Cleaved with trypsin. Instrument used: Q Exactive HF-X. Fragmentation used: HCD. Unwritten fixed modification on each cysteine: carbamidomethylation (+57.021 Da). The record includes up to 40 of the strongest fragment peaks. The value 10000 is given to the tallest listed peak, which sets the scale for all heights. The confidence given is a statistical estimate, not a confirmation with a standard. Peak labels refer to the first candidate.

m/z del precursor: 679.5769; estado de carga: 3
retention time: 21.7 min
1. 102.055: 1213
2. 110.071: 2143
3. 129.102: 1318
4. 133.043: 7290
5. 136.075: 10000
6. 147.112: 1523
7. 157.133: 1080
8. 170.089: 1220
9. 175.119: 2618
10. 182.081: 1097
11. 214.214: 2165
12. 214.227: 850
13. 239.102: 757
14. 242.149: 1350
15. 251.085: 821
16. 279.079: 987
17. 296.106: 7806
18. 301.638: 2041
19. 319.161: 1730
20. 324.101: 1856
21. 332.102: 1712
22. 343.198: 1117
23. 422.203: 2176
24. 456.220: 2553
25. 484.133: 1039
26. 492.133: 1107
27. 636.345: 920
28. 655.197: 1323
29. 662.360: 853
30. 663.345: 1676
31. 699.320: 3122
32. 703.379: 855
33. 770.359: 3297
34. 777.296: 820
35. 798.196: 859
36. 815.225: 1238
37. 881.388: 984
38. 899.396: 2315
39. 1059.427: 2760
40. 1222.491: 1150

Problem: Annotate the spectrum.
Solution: y1 = 147.112; y3 = 319.161; y4 = 456.220; y6 = 699.320; y7 = 770.359; y8 = 899.396; y9 = 1059.427; y10 = 1222.491; y13^2 = 777.296; b2 = 324.101; b3 = 484.133; b5 = 655.197; b6 = 815.225; y1-H2O = 129.102; y8-H2O = 881.388; b6-NH3 = 798.196; a1 = 133.043; a2 = 296.106; CGN internal = 332.102; CGNC internal = 492.133; imm E = 102.055; imm H = 110.071; imm Y = 136.075

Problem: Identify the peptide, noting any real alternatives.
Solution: CYCGNCYCEAGWHGDK [firm]

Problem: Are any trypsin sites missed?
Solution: No site was missed.

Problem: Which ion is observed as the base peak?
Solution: The peak at m/z 136.075 belongs to imm Y, i.e. the immonium ion of tyrosine.

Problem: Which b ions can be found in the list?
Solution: b2, b3, b5 and b6.